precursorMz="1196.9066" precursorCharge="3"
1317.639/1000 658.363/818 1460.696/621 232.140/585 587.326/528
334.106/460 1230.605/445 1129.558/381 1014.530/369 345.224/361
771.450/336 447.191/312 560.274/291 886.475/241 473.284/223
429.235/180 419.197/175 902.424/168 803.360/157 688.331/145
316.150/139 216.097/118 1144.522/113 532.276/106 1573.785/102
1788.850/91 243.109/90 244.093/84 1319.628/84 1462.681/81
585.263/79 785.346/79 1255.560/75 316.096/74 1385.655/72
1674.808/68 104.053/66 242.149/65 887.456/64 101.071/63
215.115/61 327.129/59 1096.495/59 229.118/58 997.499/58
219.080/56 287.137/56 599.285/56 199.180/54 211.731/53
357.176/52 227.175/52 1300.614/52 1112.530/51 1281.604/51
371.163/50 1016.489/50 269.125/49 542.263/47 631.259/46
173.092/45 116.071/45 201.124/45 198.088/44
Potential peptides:
1) MSDLLQDVNQQLDQTANTLE[Methyl]STDQDIANQIRG	fairly confident
Mods: methylation on E20
Formula: C146H242N44O59S
Source protein: Protein YukE (yukE, C0SP85)
Protein positions: 66-97
Stretches of unproven order: M1-S2, N9-Q10, Q11-T18, R31-G32
Fragment annotation: 101.071 [Q immonium] | 104.053 [M immonium] | 173.092 [int(TA)] | 198.088 [int(NT-18)] | 199.180 [int(LL-28)] | 201.124 [int(DL-28)] | 215.115 [y2-17] | 216.097 [int(NT)] | 219.080 [b2] | 227.175 [int(LL)] | 229.118 [int(DL)] | 232.140 [y2] | 242.149 [int(LQ)] | 243.109 [int(NQ)] | 244.093 [int(QD)] | 269.125 [int(TAN-18)] | 287.137 [int(TAN)] | 316.096 [b3-18] | 316.150 [int(SDL)] | 334.106 [b3] | 345.224 [y3] | 357.176 [int(LQD)] | 419.197 [a4] | 429.235 [int(SDLL)] | 447.191 [b4] | 473.284 [y4] | 532.276 [a5] | 542.263 [b5-18] | 560.274 [b5] | 587.326 [y5] | 658.363 [y6] | 688.331 [b6] | 771.450 [y7] | 785.346 [b7-18] | 803.360 [b7] | 886.475 [y8] | 902.424 [b8] | 997.499 [y9-17] | 1014.530 [y9] | 1112.530 [y10-17] | 1129.558 [y10] | 1144.522 [b10] | 1230.605 [y11] | 1255.560 [b11-17] | 1300.614 [y12-17] | 1317.639 [y12] | 1460.696 [y13] | 1573.785 [y14]

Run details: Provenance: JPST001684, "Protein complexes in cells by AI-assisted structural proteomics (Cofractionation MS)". Biological source: Bacillus subtilis subsp. subtilis str. 168. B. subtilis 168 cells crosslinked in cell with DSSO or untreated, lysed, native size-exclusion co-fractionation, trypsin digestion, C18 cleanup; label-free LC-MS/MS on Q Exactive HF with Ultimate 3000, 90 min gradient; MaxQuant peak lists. Sample conditions: strain: 168. For digestion, trypsin was used.